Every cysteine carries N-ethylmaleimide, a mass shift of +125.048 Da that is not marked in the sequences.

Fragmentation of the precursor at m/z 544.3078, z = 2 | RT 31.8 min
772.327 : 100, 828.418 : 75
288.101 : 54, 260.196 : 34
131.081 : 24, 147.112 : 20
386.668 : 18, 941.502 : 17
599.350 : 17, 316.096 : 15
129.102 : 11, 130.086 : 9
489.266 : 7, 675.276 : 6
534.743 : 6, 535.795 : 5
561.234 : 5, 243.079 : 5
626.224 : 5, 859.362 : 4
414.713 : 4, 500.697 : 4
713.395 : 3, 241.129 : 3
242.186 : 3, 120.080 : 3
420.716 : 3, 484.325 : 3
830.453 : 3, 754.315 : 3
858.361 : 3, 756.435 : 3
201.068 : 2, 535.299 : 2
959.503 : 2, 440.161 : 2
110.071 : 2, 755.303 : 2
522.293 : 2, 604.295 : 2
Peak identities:
ion	m/z
y1-H2O	129.102
y1-NH3	130.086
y1	147.112
b2-NH3	241.129
y2-H2O	242.186
y2	260.196
b7 2+	414.713
b4	484.325
y4	489.266
precursor-H2O 2+	535.299
precursor-NH3 2+	535.795
b5	599.350
y5	604.295
b6	713.395
b7	828.418
y7	830.453
b8	941.502
Leading candidate: TRLIDNDLK [99%]
Modifications: none; Calculated mass: 1086.6033 Da; Share of listed intensity explained: 44%; Residues the ladder does not order: T1-R2

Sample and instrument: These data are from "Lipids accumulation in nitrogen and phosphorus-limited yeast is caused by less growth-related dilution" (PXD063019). The study's record names Yarrowia lipolytica and Rhodotorula toruloides. Sample conditions: strain: IFO0880; material: cells; method: label-free data-dependent acquisition, Orbitrap Fusion Lumos. For digestion, trypsin was used. Fragmentation was carried out by HCD.